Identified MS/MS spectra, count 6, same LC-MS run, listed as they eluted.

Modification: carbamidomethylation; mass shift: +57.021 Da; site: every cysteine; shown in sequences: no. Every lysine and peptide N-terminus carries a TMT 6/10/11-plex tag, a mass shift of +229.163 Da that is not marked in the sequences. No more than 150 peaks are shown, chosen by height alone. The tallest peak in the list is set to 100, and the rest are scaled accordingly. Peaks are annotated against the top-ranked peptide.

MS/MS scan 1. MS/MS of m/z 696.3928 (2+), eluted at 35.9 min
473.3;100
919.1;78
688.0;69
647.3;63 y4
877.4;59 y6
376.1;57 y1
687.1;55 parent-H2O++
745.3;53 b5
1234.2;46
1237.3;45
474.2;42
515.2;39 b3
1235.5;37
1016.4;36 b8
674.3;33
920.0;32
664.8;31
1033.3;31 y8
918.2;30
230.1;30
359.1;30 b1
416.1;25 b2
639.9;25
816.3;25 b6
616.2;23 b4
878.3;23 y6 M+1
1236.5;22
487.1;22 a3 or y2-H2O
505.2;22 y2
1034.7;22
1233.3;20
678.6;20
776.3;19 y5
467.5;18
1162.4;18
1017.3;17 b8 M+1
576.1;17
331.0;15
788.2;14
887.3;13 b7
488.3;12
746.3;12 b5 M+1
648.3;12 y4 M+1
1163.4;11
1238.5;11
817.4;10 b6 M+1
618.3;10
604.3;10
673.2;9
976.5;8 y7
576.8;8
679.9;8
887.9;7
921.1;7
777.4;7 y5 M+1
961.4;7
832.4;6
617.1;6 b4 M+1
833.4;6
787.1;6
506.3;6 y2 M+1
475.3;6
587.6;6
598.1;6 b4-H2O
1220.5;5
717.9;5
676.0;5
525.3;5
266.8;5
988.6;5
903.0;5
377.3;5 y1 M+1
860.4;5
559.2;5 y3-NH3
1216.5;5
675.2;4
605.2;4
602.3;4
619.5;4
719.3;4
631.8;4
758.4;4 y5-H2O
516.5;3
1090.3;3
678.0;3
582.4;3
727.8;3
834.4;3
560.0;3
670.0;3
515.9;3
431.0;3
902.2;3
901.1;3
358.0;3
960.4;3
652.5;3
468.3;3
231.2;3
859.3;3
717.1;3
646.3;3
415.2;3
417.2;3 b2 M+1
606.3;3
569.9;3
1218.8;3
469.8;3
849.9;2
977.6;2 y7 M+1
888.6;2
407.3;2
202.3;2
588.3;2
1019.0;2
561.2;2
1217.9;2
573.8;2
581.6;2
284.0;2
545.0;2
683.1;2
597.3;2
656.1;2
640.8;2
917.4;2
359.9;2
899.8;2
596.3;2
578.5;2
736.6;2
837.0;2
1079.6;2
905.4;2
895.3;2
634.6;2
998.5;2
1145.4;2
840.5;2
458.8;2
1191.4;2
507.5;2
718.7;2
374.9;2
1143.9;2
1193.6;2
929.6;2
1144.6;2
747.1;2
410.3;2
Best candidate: Q(+0.98)GVTEAAEK
Reliability: 99%
Molecular formula: C54[13C]8H104N12[15N]2O21
Theoretical neutral mass: 1390.7710 Da

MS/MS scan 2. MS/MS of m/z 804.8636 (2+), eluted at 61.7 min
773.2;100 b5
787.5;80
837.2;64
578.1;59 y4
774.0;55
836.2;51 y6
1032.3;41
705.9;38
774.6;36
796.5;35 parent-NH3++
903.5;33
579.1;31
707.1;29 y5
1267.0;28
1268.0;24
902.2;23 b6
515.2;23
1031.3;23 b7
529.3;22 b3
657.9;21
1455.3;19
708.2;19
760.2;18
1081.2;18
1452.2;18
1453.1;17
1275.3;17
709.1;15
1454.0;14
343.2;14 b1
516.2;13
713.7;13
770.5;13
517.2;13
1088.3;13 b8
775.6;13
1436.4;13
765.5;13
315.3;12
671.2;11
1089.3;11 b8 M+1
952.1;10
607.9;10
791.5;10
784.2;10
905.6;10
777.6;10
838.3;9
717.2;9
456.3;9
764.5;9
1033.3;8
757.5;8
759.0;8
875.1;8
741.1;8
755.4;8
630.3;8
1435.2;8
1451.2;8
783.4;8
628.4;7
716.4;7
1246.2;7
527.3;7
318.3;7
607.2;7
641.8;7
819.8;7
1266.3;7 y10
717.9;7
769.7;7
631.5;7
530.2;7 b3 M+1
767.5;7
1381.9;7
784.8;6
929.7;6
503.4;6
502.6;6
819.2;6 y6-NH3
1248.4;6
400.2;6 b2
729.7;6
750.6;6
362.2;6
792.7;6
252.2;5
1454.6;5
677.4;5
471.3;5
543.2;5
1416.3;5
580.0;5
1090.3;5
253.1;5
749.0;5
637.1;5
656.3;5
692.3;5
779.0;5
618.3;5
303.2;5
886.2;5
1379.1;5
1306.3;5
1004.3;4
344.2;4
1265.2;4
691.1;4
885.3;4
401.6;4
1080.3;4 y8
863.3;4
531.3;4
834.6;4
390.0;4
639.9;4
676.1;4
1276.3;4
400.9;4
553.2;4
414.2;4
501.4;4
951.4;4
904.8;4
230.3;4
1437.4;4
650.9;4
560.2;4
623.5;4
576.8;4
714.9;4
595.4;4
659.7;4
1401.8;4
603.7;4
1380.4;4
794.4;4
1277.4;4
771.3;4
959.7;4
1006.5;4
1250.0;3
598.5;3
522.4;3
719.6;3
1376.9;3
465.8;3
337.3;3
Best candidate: LGEEDEQ(+0.98)GWCR
Reliability: 98%
Molecular formula: C64[13C]4H102N17[15N]O25S
Theoretical neutral mass: 1607.7089 Da

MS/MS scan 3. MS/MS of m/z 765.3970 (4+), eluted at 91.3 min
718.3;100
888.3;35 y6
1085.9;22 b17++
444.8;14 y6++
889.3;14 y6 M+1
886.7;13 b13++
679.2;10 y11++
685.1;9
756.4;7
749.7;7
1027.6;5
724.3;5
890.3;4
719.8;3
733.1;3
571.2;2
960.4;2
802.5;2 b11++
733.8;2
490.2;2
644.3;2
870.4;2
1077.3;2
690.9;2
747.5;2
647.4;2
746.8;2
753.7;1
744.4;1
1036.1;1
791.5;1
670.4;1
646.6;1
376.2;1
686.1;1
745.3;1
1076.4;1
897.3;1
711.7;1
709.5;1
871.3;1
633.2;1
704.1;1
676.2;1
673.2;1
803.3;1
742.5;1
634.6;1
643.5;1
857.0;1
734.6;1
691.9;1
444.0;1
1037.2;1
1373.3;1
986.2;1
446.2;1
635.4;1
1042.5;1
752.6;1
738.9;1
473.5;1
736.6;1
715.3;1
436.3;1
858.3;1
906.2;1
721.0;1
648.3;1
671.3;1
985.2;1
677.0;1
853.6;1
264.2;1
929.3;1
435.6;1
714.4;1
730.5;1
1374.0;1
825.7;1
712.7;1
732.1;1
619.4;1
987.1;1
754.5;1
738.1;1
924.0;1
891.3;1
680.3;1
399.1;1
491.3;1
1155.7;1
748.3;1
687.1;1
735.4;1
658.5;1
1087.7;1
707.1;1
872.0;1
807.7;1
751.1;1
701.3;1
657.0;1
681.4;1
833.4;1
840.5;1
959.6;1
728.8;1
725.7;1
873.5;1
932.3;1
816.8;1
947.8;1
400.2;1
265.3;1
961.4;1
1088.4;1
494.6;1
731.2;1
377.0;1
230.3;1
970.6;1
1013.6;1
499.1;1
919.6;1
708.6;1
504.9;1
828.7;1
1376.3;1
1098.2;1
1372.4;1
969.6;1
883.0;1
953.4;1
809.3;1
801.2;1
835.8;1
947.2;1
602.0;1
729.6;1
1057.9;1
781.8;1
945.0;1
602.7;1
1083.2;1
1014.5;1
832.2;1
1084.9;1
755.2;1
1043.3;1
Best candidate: GGDMSEEKPVDPAPTTVPDGENK as its M+1 isotope
Reliability: 90%
Molecular formula: C122[13C]12H216N29[15N]3O46S
Theoretical neutral mass: 3056.5581 Da

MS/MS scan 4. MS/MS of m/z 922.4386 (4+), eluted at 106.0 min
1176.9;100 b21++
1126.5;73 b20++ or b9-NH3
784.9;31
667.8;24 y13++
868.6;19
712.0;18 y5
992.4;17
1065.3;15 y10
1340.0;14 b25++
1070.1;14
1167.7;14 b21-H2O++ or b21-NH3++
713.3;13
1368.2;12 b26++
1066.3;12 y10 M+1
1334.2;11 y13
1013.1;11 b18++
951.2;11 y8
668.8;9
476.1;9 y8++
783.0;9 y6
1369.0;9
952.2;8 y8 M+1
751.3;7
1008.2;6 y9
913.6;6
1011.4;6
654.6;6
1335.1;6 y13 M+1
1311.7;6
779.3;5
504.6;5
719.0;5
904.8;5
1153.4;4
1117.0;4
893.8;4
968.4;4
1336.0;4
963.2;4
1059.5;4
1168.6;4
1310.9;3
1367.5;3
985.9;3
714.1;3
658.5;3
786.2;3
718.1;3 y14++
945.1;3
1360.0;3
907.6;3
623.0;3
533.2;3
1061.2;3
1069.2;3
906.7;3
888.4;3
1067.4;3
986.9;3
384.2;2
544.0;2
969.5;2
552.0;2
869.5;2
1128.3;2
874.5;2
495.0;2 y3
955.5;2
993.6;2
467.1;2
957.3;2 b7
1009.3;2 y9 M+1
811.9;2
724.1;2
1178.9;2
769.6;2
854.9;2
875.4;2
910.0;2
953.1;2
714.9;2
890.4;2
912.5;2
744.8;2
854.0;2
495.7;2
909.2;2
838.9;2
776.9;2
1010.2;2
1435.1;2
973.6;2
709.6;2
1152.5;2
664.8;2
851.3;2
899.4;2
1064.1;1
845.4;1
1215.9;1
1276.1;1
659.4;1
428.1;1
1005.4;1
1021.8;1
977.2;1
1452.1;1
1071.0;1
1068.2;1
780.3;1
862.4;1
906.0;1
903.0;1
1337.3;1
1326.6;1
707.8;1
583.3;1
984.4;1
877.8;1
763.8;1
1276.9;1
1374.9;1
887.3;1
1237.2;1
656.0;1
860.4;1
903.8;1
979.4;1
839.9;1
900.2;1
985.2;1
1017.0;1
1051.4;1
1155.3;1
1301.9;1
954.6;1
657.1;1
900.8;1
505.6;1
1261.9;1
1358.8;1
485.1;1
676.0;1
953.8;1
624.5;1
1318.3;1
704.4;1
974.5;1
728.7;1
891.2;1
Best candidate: LQLGTSQEGQGQTGSHGELLTPTAGGPAAGCCCR as its M+1 isotope
Reliability: 85%
Close rivals: something else (15%)
Molecular formula: C146[13C]4H246N47[15N]O54S3
Theoretical neutral mass: 3684.7246 Da

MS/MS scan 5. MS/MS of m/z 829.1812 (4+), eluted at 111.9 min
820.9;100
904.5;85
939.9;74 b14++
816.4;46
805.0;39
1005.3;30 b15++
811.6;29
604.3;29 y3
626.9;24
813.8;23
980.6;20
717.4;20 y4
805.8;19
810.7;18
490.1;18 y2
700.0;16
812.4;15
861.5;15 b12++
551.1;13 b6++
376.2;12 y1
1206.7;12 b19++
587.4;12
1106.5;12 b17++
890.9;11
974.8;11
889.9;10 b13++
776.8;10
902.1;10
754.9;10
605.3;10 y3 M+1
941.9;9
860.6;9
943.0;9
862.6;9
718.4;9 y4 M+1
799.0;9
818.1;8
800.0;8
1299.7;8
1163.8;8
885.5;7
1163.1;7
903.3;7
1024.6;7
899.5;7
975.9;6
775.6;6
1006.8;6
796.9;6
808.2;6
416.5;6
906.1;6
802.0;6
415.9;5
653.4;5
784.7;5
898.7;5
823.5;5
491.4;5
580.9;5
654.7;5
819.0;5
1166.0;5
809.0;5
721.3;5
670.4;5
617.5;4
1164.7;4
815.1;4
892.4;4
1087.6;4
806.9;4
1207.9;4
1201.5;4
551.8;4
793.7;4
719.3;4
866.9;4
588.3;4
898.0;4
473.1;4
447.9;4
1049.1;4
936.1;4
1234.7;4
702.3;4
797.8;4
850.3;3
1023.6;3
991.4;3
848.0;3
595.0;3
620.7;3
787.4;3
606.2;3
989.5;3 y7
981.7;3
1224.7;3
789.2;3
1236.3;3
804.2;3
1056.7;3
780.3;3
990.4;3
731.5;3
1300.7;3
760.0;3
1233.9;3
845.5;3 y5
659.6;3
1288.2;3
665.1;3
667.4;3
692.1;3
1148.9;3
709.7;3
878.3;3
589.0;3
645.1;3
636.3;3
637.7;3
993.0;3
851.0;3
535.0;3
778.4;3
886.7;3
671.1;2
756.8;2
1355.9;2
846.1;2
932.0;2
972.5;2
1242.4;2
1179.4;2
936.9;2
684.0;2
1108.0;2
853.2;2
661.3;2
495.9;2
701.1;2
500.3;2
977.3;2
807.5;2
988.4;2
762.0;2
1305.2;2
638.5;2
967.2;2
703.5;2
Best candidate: EKN(+0.98)GLVSSCSVTGVMSDNSGQLNNK
Reliability: 85%
Close rivals: something else (15%)
Molecular formula: C128[13C]12H236N35[15N]3O49S2
Theoretical neutral mass: 3312.6898 Da

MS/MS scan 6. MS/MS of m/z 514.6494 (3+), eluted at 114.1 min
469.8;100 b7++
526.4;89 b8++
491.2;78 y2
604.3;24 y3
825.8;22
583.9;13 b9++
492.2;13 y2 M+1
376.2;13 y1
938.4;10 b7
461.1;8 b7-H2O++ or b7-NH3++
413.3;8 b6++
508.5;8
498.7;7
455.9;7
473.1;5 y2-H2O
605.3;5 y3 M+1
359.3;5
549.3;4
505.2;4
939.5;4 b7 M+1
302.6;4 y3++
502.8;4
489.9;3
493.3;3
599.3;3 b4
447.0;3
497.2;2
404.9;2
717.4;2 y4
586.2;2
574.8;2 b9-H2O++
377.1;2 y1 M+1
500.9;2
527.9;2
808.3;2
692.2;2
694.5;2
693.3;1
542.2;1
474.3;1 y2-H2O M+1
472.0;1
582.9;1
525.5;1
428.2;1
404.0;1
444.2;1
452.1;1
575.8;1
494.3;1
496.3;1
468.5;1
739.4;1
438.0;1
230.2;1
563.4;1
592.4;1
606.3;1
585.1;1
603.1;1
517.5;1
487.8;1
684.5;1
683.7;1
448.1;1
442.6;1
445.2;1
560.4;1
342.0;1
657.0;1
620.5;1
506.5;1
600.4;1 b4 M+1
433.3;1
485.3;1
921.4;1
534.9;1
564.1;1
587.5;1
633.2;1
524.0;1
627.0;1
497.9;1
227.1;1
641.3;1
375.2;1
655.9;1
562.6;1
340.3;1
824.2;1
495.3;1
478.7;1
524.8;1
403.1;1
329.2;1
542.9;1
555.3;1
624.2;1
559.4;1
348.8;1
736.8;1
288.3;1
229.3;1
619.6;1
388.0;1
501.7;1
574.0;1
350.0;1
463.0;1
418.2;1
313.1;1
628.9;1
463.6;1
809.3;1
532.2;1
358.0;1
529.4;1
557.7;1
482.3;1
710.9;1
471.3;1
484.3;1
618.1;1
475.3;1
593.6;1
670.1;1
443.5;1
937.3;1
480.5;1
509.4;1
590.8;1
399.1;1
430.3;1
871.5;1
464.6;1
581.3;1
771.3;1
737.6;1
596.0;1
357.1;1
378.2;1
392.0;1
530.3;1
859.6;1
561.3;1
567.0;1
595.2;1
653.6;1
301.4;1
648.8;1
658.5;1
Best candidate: VVNGPEILN(+0.98)K
Reliability: 99%
Molecular formula: C64[13C]8H122N14[15N]2O20
Theoretical neutral mass: 1540.9230 Da

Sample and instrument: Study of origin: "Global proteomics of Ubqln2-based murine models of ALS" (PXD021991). The study's record names Homo sapiens and Mus musculus. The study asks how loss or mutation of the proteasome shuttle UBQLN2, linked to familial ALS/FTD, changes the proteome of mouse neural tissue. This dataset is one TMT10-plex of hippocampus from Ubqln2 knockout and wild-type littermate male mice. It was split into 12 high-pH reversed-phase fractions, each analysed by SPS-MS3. Recorded for this sample: material: hippocampus; tmt channels: Ubqln2 knockout and wild type littermates mixed; method: TMT10-plex SPS-MS3, Orbitrap Fusion; fraction: 6. The proteins had been digested by trypsin. Fragmentation = CID. Low-resolution MS/MS; allow 0.5 m/z on fragment masses.